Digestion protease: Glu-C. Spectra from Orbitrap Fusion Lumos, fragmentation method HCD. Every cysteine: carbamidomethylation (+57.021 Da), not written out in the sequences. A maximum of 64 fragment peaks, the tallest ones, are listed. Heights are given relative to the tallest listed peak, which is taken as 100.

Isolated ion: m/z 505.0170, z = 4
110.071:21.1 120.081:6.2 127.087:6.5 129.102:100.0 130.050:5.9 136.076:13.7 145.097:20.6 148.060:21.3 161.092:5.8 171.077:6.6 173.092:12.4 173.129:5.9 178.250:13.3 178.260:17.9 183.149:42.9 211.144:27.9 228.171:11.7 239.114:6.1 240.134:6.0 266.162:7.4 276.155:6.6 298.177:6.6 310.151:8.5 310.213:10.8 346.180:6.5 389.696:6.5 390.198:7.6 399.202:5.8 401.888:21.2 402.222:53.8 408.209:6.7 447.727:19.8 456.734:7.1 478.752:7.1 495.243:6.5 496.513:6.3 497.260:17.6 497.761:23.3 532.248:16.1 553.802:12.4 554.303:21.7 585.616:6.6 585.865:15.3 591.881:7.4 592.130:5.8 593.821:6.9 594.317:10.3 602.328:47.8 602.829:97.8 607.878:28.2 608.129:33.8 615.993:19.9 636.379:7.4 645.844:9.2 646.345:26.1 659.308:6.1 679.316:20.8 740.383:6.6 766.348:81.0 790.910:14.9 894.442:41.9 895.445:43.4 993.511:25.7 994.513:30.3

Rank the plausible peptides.
ATHKTSTSPIVKSFNRNE
Estimated probability: 0.99

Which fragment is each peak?
imm H (110.071); imm F (120.081); y1-H2O (130.050); a2 (145.097); y1 (148.060); b2 (173.092); internal SPI (298.177); b3 (310.151); internal PIV (310.213); y10³⁺ (401.888); y7²⁺ (447.727); y8²⁺ (497.260); y4 (532.248); y9²⁺ (553.802); y10²⁺ (602.328); y11²⁺ (645.844); y5 (679.316); y6 (766.348); y7 (894.442); y7 13C (895.445); y8 (993.511); y8 13C (994.513)

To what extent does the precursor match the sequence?
Error in ppm: 0.0 (calculated m/z 505.0170).

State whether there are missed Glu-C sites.
Zero.

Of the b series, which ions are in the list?
b2 and b3.